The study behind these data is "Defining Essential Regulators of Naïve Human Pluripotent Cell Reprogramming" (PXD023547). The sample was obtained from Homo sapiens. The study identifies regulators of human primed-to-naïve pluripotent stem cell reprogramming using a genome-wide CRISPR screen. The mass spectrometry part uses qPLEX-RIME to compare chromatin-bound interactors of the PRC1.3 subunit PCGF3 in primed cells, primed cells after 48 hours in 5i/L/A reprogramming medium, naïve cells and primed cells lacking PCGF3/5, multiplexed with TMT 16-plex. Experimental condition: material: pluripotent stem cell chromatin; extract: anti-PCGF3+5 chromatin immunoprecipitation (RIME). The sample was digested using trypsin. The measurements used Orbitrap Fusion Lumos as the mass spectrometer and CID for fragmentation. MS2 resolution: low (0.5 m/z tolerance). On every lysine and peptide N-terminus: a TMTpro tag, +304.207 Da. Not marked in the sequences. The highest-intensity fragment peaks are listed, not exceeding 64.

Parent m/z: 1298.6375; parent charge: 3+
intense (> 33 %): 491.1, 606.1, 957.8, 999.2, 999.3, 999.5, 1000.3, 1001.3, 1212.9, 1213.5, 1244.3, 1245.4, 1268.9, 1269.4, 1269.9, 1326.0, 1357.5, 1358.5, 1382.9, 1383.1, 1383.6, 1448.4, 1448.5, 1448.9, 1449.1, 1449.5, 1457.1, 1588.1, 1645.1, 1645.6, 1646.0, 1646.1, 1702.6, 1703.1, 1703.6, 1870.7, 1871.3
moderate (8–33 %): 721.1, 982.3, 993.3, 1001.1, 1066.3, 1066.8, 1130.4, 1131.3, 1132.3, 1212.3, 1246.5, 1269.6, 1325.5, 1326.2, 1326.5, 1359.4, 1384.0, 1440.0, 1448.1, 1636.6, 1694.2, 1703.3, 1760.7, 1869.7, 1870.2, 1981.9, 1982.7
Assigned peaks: 999.2 (y8) | 1130.4 (y9) | 1244.3 (y10) | 1357.5 (y11) | 1457.1 (y21 2+) | 1645.1 (y24 2+) | 1702.6 (y25 2+) | 491.1 (b2) | 606.1 (b3) | 721.1 (b4) | 993.3 (b12 2+) | 1066.8 (b13 2+) | 1212.9 (b15 2+) | 1269.4 (b16 2+) | 1326.0 (b17 2+) | 1382.9 (b18 2+) | 1448.5 (b19 2+) | 1358.5 (y11 M+1)
Best candidate: ADN[Deamidated]N[Deamidated]FNKEQQNAFYEILNMPNLNEEQR
Conf.: 25%
Competing matches: ADN[Deamidated]NFN[Deamidated]KEQQNAFYEILNMPNLNEEQR - 15%; ADN[Deamidated]NFNKEQQN[Deamidated]AFYEILNMPNLNEEQR - 10%; ADNNFN[Deamidated]KEQQN[Deamidated]AFYEILNMPNLNEEQR - 10%; something unlisted - 40%
Too few site-determining ions to place the modification firmly.
Precursor neutral mass: 3892.891 Da